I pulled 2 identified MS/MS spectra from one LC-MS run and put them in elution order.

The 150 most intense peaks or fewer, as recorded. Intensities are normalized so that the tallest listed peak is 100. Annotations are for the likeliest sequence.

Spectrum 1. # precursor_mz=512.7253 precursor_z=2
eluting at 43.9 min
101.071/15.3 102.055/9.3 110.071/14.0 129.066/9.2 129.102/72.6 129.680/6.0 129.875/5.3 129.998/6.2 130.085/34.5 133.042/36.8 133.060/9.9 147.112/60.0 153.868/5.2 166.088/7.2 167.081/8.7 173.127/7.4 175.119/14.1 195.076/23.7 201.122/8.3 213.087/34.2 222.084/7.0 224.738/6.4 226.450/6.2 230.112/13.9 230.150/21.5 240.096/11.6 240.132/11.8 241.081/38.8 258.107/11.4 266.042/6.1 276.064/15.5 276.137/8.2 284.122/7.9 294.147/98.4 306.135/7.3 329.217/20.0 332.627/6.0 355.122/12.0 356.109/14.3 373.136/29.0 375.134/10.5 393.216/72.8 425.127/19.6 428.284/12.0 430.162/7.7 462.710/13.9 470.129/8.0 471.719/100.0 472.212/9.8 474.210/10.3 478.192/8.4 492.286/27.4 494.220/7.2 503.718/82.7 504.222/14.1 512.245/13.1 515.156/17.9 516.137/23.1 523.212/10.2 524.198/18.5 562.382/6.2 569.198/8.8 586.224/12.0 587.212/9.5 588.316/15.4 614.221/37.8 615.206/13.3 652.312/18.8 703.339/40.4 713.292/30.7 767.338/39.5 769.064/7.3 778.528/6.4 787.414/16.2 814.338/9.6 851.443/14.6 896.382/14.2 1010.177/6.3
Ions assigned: 101.071 is a1; 102.055 is immonium E; 129.102 is y1-H2O; 130.085 is y1-NH3; 133.042 is immonium C(cam); 147.112 is y1; 230.112 is a2; 230.150 is y2-CH4SO; 240.096 is b2-H2O; 241.081 is b2-NH3; 258.107 is b2; 276.064 is int. DC(cam); 276.137 is y2-H2O; 294.147 is y2; 329.217 is y3-CH4SO; 355.122 is b3-H2O; 356.109 is b3-NH3; 373.136 is b3; 375.134 is int. DC(cam)V; 393.216 is y3; 428.284 is y4-CH4SO; 492.286 is y4; 503.718 is p-H2O(2+); 504.222 is p-H2O(2+) isotope; 515.156 is b4-H2O; 516.137 is b4-NH3; 588.316 is y5-CH4SO; 614.221 is b5-H2O; 615.206 is b5-NH3; 652.312 is y5; 703.339 is y6-CH4SO; 713.292 is b6-H2O; 767.338 is y6; 814.338 is b7-CH4SO; 896.382 is y7
Likeliest peptide: QEDC(cam)VVM(ox)K 99%
PTMs: carbamidomethylation on C4 and oxidation on M7
Molecular formula: C40H69N11O16S2
Protein match: Macrophage mannose receptor 1 (MRC1, P22897)
Position in protein: 460-467

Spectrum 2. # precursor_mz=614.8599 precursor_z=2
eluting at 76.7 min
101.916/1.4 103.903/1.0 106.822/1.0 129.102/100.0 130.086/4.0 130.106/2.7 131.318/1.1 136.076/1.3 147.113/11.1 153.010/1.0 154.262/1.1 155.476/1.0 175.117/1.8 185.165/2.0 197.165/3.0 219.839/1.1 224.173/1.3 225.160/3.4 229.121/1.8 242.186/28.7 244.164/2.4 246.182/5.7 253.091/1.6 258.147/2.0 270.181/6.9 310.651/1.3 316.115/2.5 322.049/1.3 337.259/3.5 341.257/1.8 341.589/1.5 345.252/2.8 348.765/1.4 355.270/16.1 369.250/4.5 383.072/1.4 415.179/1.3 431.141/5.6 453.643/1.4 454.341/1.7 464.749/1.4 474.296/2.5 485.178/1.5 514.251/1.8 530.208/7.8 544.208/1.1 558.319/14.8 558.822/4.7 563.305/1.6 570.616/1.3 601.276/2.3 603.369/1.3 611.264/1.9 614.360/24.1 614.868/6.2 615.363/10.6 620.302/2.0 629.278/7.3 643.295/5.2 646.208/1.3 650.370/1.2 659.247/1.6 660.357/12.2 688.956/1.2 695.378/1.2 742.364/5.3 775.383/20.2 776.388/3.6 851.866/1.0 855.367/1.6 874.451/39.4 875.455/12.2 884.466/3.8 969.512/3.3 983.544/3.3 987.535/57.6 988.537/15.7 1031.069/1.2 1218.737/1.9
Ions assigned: 129.102 is y1-H2O; 130.086 is y1-NH3; 130.106 is y1-H2O isotope; 147.113 is y1; 224.173 is b2-H2O; 225.160 is b2-NH3; 242.186 is b2; 246.182 is y2; 316.115 is int. GEE; 337.259 is b3-H2O; 341.257 is int. KIV; 345.252 is y3; 355.270 is b3; 415.179 is int. GEEV; 431.141 is int. DGEE; 454.341 is b4; 474.296 is y4; 558.319 is y10(2+); 558.822 is y10(2+) isotope; 660.357 is y6; 775.383 is y7; 776.388 is y7 isotope; 874.451 is y8; 875.455 is y8 isotope; 884.466 is b8; 983.544 is b9; 987.535 is y9; 988.537 is y9 isotope
Likeliest peptide: LKIVDGEEVVK 99%
PTMs: none
Molecular formula: C55H97N13O18
Protein match: Dedicator of cytokinesis protein 2 (DOCK2, Q92608)
Position in protein: 637-647

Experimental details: The origin of the sample is Homo sapiens. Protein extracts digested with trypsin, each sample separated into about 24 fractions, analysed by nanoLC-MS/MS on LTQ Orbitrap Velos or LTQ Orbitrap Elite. Proteins were digested with trypsin. Which fragmentation method? HCD.